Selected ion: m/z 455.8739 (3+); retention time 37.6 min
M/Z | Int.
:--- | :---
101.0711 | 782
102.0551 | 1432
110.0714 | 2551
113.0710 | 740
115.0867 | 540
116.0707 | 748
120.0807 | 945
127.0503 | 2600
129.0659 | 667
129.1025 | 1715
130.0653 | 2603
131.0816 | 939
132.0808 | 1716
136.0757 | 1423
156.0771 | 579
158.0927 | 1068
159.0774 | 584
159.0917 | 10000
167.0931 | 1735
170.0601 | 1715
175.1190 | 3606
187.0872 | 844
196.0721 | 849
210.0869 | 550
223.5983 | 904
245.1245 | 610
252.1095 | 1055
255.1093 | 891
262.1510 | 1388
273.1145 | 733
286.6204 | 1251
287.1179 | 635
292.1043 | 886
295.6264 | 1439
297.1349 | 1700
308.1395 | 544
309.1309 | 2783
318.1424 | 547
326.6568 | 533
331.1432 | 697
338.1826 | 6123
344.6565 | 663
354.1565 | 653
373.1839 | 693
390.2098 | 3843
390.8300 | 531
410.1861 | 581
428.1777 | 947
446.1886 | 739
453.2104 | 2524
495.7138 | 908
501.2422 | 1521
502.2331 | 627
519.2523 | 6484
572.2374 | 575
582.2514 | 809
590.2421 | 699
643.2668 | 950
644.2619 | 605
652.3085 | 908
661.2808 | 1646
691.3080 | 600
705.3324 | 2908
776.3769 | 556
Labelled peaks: {"159.0917": "immonium W", "519.2523": "y4", "390.2098": "y3", "175.1190": "y1", "705.3324": "y5", "309.1309": "b2", "110.0714": "immonium H", "661.2808": "b6", "501.2422": "y4-H2O", "295.6264": "b5++", "102.0551": "immonium E", "262.1510": "y2", "286.6204": "b5-H2O++", "158.0927": "y1-NH3", "252.1095": "b4++", "643.2668": "b6-H2O", "428.1777": "b3-H2O", "131.0816": "internal-SA-CO", "223.5983": "b3++", "292.1043": "b2-NH3", "101.0711": "immonium Q", "446.1886": "b3", "590.2421": "b5", "331.1432": "b6++", "373.1839": "y3-NH3", "344.6565": "y5-NH3++", "245.1245": "y2-NH3", "159.0774": "internal-SA", "572.2374": "b5-H2O"}
Proposed peptide: [+57.0215]-NHHGSAWEQSR
Confidence: 70%
Observed mass: 1364.600 Da

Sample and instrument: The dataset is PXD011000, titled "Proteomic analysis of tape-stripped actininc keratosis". The material is from Homo sapiens. Protein digestion was performed with trypsin. Acquired on Q Exactive with HCD.